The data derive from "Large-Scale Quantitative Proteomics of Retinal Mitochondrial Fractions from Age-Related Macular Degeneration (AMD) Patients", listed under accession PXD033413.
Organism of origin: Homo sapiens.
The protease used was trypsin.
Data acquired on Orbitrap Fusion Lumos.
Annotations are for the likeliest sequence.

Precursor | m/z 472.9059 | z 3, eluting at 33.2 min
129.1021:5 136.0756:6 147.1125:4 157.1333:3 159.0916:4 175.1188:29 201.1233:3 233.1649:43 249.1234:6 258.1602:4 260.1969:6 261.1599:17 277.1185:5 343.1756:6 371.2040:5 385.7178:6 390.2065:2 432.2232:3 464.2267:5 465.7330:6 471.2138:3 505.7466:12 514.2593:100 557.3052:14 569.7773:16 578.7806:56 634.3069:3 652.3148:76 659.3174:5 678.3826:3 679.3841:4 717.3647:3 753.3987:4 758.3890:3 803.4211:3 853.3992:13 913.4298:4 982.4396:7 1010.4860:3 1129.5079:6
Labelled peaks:
- 175.1188: y1
- 233.1649: a2
- 249.1234: internal-FE-CO
- 261.1599: b2
- 277.1185: internal-FE
- 343.1756: y9^3
- 371.2040: y3-H2O
- 385.7178: y7^2
- 390.2065: b3
- 465.7330: y8^2
- 471.2138: internal-PC(cam)GR
- 505.7466: b9-H2O^2
- 514.2593: y9^2
- 557.3052: y5
- 569.7773: y10-H2O^2
- 578.7806: y10^2
- 652.3148: y11^2
- 753.3987: y7-NH3
- 913.4298: y8-NH3
- 1010.4860: b9-H2O
Best match: IFEPC(cam)GRPAVDR
Confidence: high, 99%
Alternatives: none found
PTMs: carbamidomethylation on C5 | Elemental formula: C61H97N19O18S | Calculated mass: 1415.6980 Da | Bonds covered: 7 of 11 | Protein match: Retinal-specific phospholipid-transporting ATPase ABCA4 (ABCA4, P78363) | Protein's organism: Homo sapiens | Neutral mass: 1415.696 Da | Order not fixed by the main ion series: G6-R7, P8-D11